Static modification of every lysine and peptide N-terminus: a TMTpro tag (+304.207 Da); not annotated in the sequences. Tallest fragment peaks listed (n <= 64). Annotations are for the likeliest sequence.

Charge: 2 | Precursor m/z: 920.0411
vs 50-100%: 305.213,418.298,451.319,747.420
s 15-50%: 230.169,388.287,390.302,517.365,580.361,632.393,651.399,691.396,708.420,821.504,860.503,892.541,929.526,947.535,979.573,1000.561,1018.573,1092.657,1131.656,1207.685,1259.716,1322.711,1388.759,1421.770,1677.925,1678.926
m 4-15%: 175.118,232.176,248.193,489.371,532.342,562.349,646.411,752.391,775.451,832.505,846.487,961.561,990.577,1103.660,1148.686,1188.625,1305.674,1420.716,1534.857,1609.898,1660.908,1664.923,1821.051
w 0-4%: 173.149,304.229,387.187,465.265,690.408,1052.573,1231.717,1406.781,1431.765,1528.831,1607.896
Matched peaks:
- 305.21: cleaved tag
- 387.19: internal-DLSA
- 390.30: a1
- 418.30: b1
- 451.32: y1
- 489.37: a2
- 517.37: b2
- 562.35: y2-H2O
- 580.36: y2
- 632.39: b3
- 690.41: y3-H2O
- 691.40: y3-NH3
- 708.42: y3
- 747.42: b4
- 821.50: y4
- 832.51: a5
- 860.50: b5
- 892.54: y5
- 929.53: b6-H2O
- 947.54: b6
- 961.56: y6-H2O
- 979.57: y6
- 990.58: a7
- 1000.56: b7-H2O
- 1018.57: b7
- 1092.66: y7
- 1103.66: a8
- 1131.66: b8
- 1207.69: y8
- 1231.72: a9
- 1259.72: b9
- 1305.67: y9-NH3
- 1322.71: y9
- 1388.76: b10
- 1421.77: y10
Leading candidate: LVDDLSALQEK
Reliability: 99%
Modifications: only the fixed ones
Elemental formula: C69[13C]14H141N15[15N]4O26
Theoretical neutral mass: 1838.0646 Da
Intensity explained: 79%
Order not fixed by the main ion series: none

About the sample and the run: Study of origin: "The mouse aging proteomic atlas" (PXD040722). The sample originates from Mus musculus. Experimental condition: strain: C57BL/6J; genotype: wild type; mixed in run: ages 6, 15, 24 and 30 months. The digesting enzyme was trypsin. These spectra were measured on Orbitrap Fusion Lumos.